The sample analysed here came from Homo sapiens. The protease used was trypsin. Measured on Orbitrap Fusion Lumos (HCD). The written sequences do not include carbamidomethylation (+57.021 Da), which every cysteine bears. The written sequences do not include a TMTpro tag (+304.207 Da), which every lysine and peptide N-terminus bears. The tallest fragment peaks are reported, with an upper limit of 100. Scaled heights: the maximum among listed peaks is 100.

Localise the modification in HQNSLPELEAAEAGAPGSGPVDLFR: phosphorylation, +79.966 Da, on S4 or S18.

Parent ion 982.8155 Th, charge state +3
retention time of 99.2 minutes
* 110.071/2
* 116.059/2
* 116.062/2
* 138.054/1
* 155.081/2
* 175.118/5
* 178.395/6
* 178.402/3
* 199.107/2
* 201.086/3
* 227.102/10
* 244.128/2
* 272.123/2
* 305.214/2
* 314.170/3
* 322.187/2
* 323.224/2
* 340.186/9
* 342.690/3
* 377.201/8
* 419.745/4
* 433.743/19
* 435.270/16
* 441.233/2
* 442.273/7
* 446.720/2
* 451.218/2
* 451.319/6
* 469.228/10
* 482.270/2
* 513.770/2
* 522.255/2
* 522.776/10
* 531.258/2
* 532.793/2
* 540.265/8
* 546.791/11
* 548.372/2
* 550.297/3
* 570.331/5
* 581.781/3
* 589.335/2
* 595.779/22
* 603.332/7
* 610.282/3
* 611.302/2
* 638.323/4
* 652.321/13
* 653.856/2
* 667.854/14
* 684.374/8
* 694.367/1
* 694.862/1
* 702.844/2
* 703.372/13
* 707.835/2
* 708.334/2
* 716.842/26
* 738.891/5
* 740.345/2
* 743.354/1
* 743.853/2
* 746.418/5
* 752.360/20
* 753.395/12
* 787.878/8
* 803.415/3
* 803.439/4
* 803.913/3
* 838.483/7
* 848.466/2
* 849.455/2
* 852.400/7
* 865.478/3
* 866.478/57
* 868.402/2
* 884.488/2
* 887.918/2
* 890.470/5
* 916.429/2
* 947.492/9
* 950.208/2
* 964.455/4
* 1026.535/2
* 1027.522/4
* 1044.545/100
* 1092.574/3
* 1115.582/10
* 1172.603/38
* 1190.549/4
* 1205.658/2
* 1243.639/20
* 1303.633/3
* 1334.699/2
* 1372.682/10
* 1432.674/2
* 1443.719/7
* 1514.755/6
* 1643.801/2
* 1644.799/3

The site turns out to be S4: HQNS(+79.97)LPELEAAEAGAPGSGPVDLFR. Ion(s) b9 2+ at 716.842, y10 at 1044.545 and y12 at 1172.603: match for S4, no match for S18.

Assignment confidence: 0.99
Peak labels: 175.118 (y1); 322.187 (y2); 435.270 (y3); 550.297 (y4); 746.418 (y6); 803.439 (y7); 890.470 (y8); 947.492 (y9); 1044.545 (y10); 522.776 (y10 2+); 1115.582 (y11); 1172.603 (y12); 1243.639 (y13); 1372.682 (y14); 1443.719 (y15); 1514.755 (y16); 1643.801 (y17); 442.273 (b1); 570.331 (b2); 684.374 (b3); 342.690 (b3 2+); 964.455 (b5); 531.258 (b6 2+); 1190.549 (b7); 595.779 (b7 2+); 1303.633 (b8); 652.321 (b8 2+); 1432.674 (b9); 716.842 (b9 2+); 752.360 (b10 2+); 787.878 (b11 2+); 852.400 (b12 2+); 887.918 (b13 2+); 916.429 (b14 2+); 1026.535 (y10-H2O); 1027.522 (y10-NH3); 513.770 (y10-H2O 2+); 753.395 (b4-H3PO4); 377.201 (b4-H3PO4 2+); 866.478 (b5-H3PO4); 433.743 (b5-H3PO4 2+); 482.270 (b6-H3PO4 2+); 522.255 (b6-H2O 2+); 1092.574 (b7-H3PO4); 546.791 (b7-H3PO4 2+); 1205.658 (b8-H3PO4); 603.332 (b8-H3PO4 2+); 1334.699 (b9-H3PO4); 667.854 (b9-H3PO4 2+); 707.835 (b9-H2O 2+); 708.334 (b9-NH3 2+); 703.372 (b10-H3PO4 2+); 743.354 (b10-H2O 2+); 743.853 (b10-NH3 2+); 738.891 (b11-H3PO4 2+); 803.415 (b12-H3PO4 2+); 155.081 (internal PG); 199.107 (internal PE-CO); 201.086 (internal EA); 227.102 (internal PE); 272.123 (internal EAA); 314.170 (internal LEA); 340.186 (internal LPE); 469.228 (internal PELE); 540.265 (internal PELEA); 611.302 (internal PELEAA); 110.071 (immonium H); 305.214 (tag ion); 803.913 (b12-H3PO4 2+ isotope); 1644.799 (y17 isotope)